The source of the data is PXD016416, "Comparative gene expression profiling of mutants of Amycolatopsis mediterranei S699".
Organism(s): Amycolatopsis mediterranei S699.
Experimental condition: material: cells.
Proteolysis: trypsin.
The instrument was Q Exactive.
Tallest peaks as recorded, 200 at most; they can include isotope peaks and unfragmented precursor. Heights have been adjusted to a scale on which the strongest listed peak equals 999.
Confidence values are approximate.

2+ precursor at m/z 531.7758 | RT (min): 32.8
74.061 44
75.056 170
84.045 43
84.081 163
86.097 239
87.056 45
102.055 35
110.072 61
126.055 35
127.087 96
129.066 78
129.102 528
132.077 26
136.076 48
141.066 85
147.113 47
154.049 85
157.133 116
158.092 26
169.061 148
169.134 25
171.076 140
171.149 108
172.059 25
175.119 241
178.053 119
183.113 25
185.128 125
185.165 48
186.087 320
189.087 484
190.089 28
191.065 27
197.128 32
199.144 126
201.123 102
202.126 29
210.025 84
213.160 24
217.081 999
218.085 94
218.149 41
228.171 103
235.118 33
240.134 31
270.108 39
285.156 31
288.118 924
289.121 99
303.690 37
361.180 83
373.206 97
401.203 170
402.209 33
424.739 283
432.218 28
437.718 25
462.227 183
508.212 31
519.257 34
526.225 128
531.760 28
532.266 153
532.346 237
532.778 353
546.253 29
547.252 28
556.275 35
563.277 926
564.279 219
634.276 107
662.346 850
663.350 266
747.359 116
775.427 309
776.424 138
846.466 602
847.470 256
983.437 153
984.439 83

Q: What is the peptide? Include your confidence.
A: SEALVTTGER
Confidence in the match: 99%

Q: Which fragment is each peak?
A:
175.119 → y1
361.180 → y3
462.227 → y4
563.277 → y5
662.346 → y6
775.427 → y7
846.466 → y8
217.081 → b2
288.118 → b3
401.203 → b4
158.092 → y1-NH3
546.253 → y5-NH3
270.108 → b3-H2O
189.087 → a2
373.206 → a4
157.133 → internal-AL-CO
183.113 → internal-VT-H2O
185.128 → internal-AL
185.165 → internal-LV-CO
201.123 → internal-VT
213.160 → internal-LV
74.061 → immonium T
84.045 → immonium E-H2O
86.097 → immonium L/I
102.055 → immonium E
190.089 → a2 isotope
202.126 → internal-VT isotope
218.085 → b2 isotope
289.121 → b3 isotope
402.209 → b4 isotope
564.279 → y5 isotope
663.350 → y6 isotope
776.424 → y7 isotope
847.470 → y8 isotope

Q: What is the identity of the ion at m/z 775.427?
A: The peak at m/z 775.427 is the ion y7, which here means the last 7 residues (LVTTGER), charge 1+.

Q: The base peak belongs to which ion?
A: m/z 217.081, ion b2, the first 2 residues (SE), charge 1+.

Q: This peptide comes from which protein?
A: M protein (RAM_35370, A0A9R0P3K4), residues 208 to 217.